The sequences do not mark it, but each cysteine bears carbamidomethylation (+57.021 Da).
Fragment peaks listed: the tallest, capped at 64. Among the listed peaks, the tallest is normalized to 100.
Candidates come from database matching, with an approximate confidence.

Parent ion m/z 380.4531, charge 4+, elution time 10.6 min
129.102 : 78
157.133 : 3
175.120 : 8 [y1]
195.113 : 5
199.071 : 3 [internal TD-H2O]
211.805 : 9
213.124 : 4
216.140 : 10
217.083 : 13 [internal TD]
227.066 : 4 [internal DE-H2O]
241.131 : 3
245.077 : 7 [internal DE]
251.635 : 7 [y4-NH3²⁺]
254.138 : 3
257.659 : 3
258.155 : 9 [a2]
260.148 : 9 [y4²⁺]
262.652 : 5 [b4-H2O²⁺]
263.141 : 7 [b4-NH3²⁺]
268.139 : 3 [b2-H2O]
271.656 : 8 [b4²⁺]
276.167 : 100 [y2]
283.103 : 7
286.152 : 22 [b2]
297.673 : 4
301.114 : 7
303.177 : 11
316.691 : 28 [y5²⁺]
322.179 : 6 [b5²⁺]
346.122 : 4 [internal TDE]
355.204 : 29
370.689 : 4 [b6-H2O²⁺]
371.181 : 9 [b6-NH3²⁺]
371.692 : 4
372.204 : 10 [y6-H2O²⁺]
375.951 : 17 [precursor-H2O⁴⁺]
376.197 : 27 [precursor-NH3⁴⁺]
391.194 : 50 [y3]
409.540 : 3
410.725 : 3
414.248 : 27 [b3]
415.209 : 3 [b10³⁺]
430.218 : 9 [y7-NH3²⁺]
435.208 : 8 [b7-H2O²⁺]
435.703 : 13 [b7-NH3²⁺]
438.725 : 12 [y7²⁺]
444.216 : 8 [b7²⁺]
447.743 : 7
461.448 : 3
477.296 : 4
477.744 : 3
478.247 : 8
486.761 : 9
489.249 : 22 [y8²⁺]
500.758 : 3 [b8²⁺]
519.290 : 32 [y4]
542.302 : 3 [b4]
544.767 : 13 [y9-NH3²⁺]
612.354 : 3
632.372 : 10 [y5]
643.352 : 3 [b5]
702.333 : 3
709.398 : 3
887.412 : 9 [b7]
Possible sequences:
1) REKQTDEIKDTR	secure
Mods: none
Precursor error: +2.3 ppm
Intensity explained: 70%
Bond coverage: 9 of 11
Protein's organism: Homo sapiens
Measured neutral mass: 1517.783 Da

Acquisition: Derived from Homo sapiens. The study asks whether peptides from dietary cow's milk proteins pass into human breast milk. Breast milk from mothers drinking a cup of bovine milk daily was compared, in blinded assays, with milk from mothers on a strict dairy-free diet, using LC-MS/MS peptide identification alongside Western blot and ELISA. Conditions of this sample: material: breast milk. Peptides were fragmented with HCD.